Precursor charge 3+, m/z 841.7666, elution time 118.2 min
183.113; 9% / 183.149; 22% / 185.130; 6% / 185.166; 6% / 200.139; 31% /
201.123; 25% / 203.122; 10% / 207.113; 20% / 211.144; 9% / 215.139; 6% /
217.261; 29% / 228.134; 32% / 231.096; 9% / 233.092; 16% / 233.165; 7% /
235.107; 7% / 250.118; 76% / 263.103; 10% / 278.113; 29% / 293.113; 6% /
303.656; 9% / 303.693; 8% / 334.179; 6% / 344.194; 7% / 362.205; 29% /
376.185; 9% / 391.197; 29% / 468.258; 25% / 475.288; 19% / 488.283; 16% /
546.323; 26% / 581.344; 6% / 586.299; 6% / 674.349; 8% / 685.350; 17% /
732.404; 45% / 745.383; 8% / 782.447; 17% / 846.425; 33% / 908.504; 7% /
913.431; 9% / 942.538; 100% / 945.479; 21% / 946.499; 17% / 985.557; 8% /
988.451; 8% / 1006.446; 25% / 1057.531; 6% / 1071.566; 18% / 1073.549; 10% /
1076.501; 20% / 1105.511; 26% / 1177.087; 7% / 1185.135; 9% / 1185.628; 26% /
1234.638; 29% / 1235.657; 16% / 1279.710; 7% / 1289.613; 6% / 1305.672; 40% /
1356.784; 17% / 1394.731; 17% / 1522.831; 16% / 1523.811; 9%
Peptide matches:
1) GLSAEQVSSM[Oxidation]VIAYEPIWAIGTGK (high)
Formula: C113H179N27O36S
Matched intensity: 37%
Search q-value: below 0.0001
Protein's organism: Streptococcus mutans
Neutral mass: 2522.278 Da
Residues whose order the peaks leave open: G1-L2, S3-V7, S8-M10, P16-I17, G21-K24
Fragment ions: 344.19 (y4-H2O), 362.21 (y4), 468.26 (int. PIWA), 475.29 (y5), 546.32 (y6), 581.34 (int. PIWAI), 685.35 (b7), 732.40 (y7), 942.54 (y9), 988.45 (b10-H2O), 1006.45 (b10), 1071.57 (y10), 1105.51 (b11), 1177.09 (y22^2+), 1234.64 (y11), 1305.67 (y12)

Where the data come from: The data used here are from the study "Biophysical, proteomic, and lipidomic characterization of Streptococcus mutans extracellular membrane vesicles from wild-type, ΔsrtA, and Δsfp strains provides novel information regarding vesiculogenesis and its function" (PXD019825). Derived from Streptococcus mutans serotype C. The digestion used trypsin. The spectra were recorded on Q Exactive HF.